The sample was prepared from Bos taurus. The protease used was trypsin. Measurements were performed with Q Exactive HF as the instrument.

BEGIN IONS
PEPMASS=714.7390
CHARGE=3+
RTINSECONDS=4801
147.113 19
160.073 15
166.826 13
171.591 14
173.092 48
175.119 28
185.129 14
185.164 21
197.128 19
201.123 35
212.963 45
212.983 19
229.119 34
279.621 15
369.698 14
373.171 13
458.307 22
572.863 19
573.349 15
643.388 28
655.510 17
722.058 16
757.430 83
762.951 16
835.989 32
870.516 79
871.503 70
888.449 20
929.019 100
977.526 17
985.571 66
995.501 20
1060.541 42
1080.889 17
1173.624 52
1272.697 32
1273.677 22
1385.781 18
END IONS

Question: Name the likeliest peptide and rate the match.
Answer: TALDAFGRIDIVINNAGILR
Confidence: 0.99

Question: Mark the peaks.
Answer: 173.092 -> b2; 175.119 -> y1; 185.129 -> int(AL); 201.123 -> int(LD-CO); 229.119 -> int(LD); 458.307 -> y4; 643.388 -> y6; 757.430 -> y7; 835.989 -> y15²⁺; 870.516 -> y8; 871.503 -> y16²⁺; 929.019 -> y17²⁺; 1060.541 -> b10; 1173.624 -> b11; 1272.697 -> b12; 1385.781 -> b13

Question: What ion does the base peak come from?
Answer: m/z 929.019, ion y17²⁺, the last 17 residues (DAFGRIDIVINNAGILR), charge 2+.

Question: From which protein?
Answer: Peroxisomal multifunctional enzyme type 2 (HSD17B4, A0AAA9TEQ9), residues 85 to 104; it is shared, with other genes numbering 1.

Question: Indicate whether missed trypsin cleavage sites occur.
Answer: Yes, 1: after R8.

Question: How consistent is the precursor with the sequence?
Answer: The error is -0.2 ppm relative to the theoretical m/z of 714.7392.